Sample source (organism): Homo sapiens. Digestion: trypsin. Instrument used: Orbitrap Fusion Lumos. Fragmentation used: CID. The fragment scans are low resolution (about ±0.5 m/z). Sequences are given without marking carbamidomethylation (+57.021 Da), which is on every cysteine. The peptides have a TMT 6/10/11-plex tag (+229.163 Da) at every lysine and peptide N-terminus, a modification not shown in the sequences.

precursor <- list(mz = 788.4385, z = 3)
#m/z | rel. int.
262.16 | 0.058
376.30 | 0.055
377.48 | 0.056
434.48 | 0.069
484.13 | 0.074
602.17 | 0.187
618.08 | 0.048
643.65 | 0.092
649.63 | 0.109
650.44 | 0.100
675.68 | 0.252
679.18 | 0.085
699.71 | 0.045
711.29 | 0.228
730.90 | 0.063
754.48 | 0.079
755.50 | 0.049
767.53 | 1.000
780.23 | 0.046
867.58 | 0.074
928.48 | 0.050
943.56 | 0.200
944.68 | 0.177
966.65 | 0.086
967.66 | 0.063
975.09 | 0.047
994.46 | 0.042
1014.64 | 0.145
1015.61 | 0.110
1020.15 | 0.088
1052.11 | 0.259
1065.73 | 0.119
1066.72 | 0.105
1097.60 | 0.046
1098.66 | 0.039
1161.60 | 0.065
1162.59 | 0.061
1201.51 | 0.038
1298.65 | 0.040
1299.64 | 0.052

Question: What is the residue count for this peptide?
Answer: 21 residues long.

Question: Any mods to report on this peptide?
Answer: Yes. Reportable: oxidation on M11.

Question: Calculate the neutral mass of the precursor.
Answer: Computed: 2362.294 Da. Method: (m/z − 1.00728) × 3.

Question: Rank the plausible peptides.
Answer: {"ADAPVALVVHM[Oxidation]APASVLVDSR": "firm"}

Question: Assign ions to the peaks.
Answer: y2 (262.16) | b10++ (602.17) | b11++ (675.68) | y13++ (699.71) | b12++ (711.29) | b6 (754.48) | b6 isotope (755.50) | b7 (867.58) | y9 (943.56) | b8 (966.65) | b8 isotope (967.66) | y10 (1014.64) | y10 isotope (1015.61) | b9 (1065.73) | y11 (1161.60) | y12 (1298.65)